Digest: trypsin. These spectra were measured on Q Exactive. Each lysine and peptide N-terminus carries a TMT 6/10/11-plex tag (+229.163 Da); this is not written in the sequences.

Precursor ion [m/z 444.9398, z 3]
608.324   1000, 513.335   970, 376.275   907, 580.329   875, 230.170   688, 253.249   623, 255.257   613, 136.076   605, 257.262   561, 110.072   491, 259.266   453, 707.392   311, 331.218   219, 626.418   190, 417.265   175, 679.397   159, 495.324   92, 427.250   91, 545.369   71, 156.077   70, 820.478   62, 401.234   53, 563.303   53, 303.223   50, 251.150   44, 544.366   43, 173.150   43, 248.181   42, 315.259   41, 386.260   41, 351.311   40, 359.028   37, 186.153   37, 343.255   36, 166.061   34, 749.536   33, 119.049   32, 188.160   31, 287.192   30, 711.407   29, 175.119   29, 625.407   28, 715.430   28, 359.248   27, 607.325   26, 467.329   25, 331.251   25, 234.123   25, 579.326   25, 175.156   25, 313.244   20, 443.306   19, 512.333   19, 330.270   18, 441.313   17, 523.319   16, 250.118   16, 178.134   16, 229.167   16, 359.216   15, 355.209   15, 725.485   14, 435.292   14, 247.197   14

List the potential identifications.
TNYVLHK (confidence 0.95)

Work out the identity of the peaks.
608.32 = b3; 513.34 = y2; 376.28 = y1; 580.33 = a3; 230.17 = tag ion; 136.08 = immonium Y; 110.07 = immonium H; 707.39 = b4; 331.22 = b1; 626.42 = y3; 417.27 = a2; 679.40 = a4; 495.32 = y2-H2O; 427.25 = b2-H2O; 820.48 = b5; 303.22 = a1; 251.15 = LH internal; 359.25 = y1-NH3; 725.49 = y4

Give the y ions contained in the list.
y1, y2, y3 and y4.

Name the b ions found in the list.
b1, b3, b4 and b5.

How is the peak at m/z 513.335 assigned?
The peak at m/z 513.335 comes from y2, that is, the last 2 residues (HK), charge 1+.